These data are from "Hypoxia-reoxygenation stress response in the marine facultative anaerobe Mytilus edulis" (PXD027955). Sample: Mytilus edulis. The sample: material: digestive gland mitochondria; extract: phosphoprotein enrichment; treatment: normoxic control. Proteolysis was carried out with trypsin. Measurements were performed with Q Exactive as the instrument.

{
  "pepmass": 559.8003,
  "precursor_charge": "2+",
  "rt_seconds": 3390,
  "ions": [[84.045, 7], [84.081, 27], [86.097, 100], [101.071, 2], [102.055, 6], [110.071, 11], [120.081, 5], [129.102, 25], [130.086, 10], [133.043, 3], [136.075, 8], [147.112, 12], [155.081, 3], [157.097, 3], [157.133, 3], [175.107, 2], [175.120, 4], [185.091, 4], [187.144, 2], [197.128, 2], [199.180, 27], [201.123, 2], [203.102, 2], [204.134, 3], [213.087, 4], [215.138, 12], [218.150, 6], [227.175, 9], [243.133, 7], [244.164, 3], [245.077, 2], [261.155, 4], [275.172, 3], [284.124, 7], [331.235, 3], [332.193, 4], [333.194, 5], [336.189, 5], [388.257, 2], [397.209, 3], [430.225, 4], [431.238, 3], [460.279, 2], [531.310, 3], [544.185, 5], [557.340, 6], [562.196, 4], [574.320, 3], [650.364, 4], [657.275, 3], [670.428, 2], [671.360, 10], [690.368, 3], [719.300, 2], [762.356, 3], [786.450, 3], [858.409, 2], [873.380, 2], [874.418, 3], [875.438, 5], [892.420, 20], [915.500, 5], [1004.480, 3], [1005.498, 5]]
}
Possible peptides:
1. ILSDEETIAK, 0.99
Molecular formula: C48H83N11O19; Precursor mass error: -0.6 ppm; Explained intensity: 62%; Cleavages seen: 6 of 9; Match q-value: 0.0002; Neutral mass: 1117.586 Da; Order taken from the database: S3-D4, E5-T7
Matched peaks: imm E-H2O = 84.045, imm K-NH3 = 84.081, imm L/I = 86.097, imm E = 102.055, y(1)-H2O = 129.102, y(1)-NH3 = 130.086, y(1) = 147.112, int TI-CO = 187.144, int TI-H2O = 197.128, a(2) = 199.180, y(2)-NH3 = 201.123, int TI = 215.138, y(2) = 218.150, b(2) = 227.175, int DE = 245.077, y(3) = 331.235, y(6) = 690.368, y(8)-H2O = 874.418, y(8) = 892.420, y(9) = 1005.498
Another precursor seems to contribute: KTEEAC[+57.0215]ATLPGELAGK/3 at m/z 558.95, with y(2) = 204.134, y(3) = 275.172, y(4) = 388.257, y(6) = 574.320, b(6) = 719.300